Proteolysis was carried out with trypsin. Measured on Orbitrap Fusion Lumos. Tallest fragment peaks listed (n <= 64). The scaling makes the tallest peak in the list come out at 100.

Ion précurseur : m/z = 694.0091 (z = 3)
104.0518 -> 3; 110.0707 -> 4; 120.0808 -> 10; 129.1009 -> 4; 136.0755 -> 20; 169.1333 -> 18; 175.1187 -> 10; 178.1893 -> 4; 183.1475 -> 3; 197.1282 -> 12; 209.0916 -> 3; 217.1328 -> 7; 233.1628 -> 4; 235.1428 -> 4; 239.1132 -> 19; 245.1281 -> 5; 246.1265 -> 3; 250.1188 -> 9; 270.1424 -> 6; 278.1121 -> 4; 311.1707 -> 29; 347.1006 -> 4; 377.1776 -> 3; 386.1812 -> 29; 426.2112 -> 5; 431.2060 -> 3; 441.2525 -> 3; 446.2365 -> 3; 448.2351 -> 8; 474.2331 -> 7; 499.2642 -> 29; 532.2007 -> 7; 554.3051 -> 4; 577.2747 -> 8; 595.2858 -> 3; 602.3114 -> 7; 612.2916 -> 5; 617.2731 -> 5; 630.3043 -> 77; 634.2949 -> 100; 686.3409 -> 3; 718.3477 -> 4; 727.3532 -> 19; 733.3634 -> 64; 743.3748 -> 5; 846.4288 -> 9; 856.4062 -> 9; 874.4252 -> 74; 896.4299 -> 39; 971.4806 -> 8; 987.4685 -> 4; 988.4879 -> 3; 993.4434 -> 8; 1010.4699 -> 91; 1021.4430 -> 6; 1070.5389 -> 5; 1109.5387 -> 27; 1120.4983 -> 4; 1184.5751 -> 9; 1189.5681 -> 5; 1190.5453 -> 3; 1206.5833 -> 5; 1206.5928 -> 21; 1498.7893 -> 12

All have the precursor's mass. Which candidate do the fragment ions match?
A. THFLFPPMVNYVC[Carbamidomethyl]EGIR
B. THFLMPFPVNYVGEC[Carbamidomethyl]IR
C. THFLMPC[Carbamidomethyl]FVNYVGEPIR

B fits best.

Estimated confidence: secure, 99%
Assigned peaks: y5 at 634.2949; y8 at 1010.4699; b5 at 630.3043; b7 at 874.4252; y6 at 733.3634; y7 at 896.4299; b3 at 386.1812; b4 at 499.2642; int. PVN at 311.1707; y9 at 1109.5387; y10 at 1206.5928; immonium Y at 136.0755; b2 at 239.1132; b6 at 727.3532; int. PV-CO at 169.1333; int. PV at 197.1282; immonium F at 120.0808; y1 at 175.1187; a7 at 846.4288; int. NY-CO at 250.1188; y4 at 577.2747; b8 at 971.4806; y3 at 448.2351; y8-NH3 at 993.4434; int. PF-CO at 217.1328; a5 at 602.3114; int. PVNY at 474.2331; b13-H2O^2 at 743.3748; y5-NH3 at 617.2731; b9 at 1070.5389; b5-H2O at 612.2916; int. PF at 245.1281; y10-NH3 at 1189.5681; int. NY at 278.1121; immonium H at 110.0707; int. GEC[Carbamidomethyl] at 347.1006; y3-NH3 at 431.2060; y10-NH3^2 at 595.2858; immonium M at 104.0518